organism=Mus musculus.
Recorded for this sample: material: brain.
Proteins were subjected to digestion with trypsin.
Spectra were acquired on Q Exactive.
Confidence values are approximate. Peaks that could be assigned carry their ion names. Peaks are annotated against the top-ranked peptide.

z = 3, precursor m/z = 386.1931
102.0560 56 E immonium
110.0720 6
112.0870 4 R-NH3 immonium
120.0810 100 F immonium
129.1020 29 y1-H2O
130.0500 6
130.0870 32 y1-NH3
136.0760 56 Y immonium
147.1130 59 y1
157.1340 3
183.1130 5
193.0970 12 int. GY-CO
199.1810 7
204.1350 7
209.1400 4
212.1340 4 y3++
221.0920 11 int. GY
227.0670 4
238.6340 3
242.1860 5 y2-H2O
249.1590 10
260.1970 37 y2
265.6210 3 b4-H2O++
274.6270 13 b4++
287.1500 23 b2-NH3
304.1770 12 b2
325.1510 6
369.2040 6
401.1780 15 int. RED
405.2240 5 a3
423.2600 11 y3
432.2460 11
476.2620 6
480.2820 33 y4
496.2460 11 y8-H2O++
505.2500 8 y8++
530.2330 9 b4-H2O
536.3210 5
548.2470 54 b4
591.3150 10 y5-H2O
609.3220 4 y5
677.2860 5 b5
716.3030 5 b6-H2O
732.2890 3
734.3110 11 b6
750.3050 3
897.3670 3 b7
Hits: {"FREDEGYIK": "99%"}
Modifications: none
Chemical formula: C52H77N13O17
Calculated monoisotopic mass: 1155.5560 Da
Precursor mass error: +1.2 ppm
Share of listed intensity explained: 87%
Bond coverage: 7 of 8
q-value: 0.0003
Taxon: Mus musculus
Neutral mass: 1155.557 Da